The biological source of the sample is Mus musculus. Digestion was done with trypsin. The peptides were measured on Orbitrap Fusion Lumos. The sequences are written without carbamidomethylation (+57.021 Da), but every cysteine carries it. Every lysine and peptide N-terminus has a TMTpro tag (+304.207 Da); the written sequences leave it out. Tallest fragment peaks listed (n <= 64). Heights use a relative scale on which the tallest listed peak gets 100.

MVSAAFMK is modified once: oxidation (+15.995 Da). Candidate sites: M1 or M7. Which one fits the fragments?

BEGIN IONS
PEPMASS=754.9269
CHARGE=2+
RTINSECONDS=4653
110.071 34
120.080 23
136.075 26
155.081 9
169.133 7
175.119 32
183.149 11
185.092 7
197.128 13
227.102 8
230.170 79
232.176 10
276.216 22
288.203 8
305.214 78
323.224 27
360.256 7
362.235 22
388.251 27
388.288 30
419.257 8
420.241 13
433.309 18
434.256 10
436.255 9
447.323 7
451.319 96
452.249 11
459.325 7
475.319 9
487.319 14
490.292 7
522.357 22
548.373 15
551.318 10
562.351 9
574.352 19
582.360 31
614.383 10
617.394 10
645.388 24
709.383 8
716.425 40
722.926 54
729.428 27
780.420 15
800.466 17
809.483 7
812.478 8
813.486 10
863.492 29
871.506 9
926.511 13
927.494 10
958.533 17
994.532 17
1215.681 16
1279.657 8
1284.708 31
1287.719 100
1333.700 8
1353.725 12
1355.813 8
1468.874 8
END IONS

It is on M1, making the peptide M(ox)VSAAFMK. The ions y2 at 582.360, y3 at 729.428 and y4 at 800.466 fit M1 and not M7.

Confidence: 99%
Peak annotations:
- 120.080: imm(F)
- 305.214: intact tag
- 433.309: y1-H2O
- 436.255: y5^2+
- 451.319: y1
- 452.249: b1
- 487.319: b2-CH4SO
- 551.318: b2
- 574.352: b3-CH4SO
- 582.360: y2
- 645.388: b4-CH4SO
- 709.383: b4
- 716.425: b5-CH4SO
- 722.926: prec-CH4SO^2+
- 729.428: y3
- 780.420: b5
- 800.466: y4
- 863.492: b6-CH4SO
- 871.506: y5
- 927.494: b6
- 958.533: y6
- 994.532: b7-CH4SO